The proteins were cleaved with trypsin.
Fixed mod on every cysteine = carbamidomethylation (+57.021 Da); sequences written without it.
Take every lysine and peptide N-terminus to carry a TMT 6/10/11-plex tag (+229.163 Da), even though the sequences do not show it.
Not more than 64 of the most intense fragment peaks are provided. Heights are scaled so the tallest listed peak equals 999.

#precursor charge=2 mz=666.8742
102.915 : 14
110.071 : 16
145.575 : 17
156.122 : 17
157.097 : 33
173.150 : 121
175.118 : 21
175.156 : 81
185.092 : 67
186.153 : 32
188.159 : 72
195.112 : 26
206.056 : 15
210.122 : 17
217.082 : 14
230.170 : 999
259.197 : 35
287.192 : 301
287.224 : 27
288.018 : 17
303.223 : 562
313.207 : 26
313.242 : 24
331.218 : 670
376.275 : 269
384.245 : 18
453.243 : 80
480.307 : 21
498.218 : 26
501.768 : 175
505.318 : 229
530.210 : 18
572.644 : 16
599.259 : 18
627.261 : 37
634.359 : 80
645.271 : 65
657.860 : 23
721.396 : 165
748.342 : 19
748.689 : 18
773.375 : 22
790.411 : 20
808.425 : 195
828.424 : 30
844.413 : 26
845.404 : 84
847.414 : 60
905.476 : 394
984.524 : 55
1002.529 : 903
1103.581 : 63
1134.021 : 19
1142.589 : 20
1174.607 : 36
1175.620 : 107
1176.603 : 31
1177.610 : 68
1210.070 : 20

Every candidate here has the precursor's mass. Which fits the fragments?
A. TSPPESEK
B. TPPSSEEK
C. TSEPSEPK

Selected: B, TPPSSEEK. How many b and y ions does each candidate match? 7 for A, 11 for B and 4 for C.

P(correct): 0.99
Assignments: {"230.170": "whole tag", "1002.529": "y(7)", "331.218": "b(1)", "303.223": "a(1)", "905.476": "y(6)", "376.275": "y(1)", "505.318": "y(2)", "808.425": "y(5)", "501.768": "y(7)(2+)", "721.396": "y(4)", "634.359": "y(3)", "453.243": "y(6)(2+)", "185.092": "internal PS", "984.524": "y(7)-H2O", "627.261": "internal PPSSEE", "157.097": "internal PS-CO", "828.424": "b(6)", "195.112": "internal PP", "498.218": "internal PPSSE", "790.411": "y(5)-H2O", "530.210": "internal PSSEE", "217.082": "internal SE"}